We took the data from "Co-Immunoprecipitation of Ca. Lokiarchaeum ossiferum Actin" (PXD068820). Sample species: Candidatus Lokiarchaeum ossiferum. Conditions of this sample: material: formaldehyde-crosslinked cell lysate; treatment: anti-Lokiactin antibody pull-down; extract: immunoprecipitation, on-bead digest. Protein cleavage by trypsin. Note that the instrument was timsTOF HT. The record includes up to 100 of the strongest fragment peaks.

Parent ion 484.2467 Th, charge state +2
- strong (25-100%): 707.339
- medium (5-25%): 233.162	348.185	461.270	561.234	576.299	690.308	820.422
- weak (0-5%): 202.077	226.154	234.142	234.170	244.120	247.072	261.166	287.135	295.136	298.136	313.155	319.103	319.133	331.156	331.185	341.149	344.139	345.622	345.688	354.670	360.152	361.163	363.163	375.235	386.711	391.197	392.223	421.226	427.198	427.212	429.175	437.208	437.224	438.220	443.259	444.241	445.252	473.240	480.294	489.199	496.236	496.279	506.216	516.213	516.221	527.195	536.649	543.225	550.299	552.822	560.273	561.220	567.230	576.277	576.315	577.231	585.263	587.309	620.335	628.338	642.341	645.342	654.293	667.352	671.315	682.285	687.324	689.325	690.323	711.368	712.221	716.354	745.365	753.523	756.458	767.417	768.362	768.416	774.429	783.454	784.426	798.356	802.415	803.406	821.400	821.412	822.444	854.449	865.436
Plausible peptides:
* FLMDINSK [99%]
Elemental formula: C43H70N10O13S
Monoisotopic mass: 966.4845 Da
Error: -5.8 ppm
Intensity explained: 65%
Backbone bonds with an ion: 7 of 7
Source protein: Exosome complex component Rrp4 (rrp4, A0ABY6HS72)
Location: 86-93
Taxon: Candidatus Lokiarchaeum
Observed mass: 966.479 Da
Interpreted peaks: 233.162 (a2), 234.142 (y2), 247.072 (internal MD), 331.156 (y3-NH3), 348.185 (y3), 443.259 (y4-H2O), 444.241 (y4-NH3), 461.270 (y4), 473.240 (internal LMDI), 576.299 (y5), 689.325 (y6-H2O), 690.308 (y6-NH3), 707.339 (y6), 716.354 (b6-H2O), 802.415 (y7-H2O), 803.406 (y7-NH3), 820.422 (y7), 821.400 (b7)